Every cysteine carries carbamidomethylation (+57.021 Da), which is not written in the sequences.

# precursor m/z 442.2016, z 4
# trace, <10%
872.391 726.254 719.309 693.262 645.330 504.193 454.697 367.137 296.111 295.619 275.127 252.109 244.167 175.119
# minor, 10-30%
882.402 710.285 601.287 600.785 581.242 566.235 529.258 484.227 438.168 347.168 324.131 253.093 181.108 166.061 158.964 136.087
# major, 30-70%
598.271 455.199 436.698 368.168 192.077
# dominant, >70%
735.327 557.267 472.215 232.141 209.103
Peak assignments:
m/z 175.119: y1 +R
m/z 232.141: y2 +G
m/z 347.168: y3 +D
m/z 484.227: y4 +H
m/z 598.271: y5 +N
m/z 735.327: y6 +H
m/z 368.168: y6^2+
m/z 872.391: y7 +H
m/z 436.698: y7^2+
m/z 472.215: y8^2+ +A
m/z 557.267: y10^2+ +GL
m/z 600.785: y11^2+ +S
m/z 209.103: b2 +AH
m/z 324.131: b3 +D
m/z 566.235: b5 +NQ
m/z 710.285: b7 +SG
m/z 581.242: y5-NH3
m/z 693.262: b7-NH3
m/z 181.108: a2
m/z 252.109: int HN
m/z 253.093: int HD
m/z 275.127: int HH
m/z 367.137: int HDN
m/z 504.193: int HNHD
m/z 601.287: y11^2+ iso1
Possible sequences:
1. AHDNQSGLAHHNHDGR (confidence 0.99)
Molecular formula: C70H104N30O25
Theoretical neutral mass: 1764.7789 Da
Mass error: -0.9 ppm
Intensity explained: 76%
Neutral mass: 1764.777 Da

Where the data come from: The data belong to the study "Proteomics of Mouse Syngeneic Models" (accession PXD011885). Taxonomy: Mus musculus. Recorded for this sample: strain: LLCsr; tumor type: lung cancer; extract: membrane-enriched fraction. The proteins had been digested by trypsin. Fragmentation by HCD; spectra measured on Q Exactive.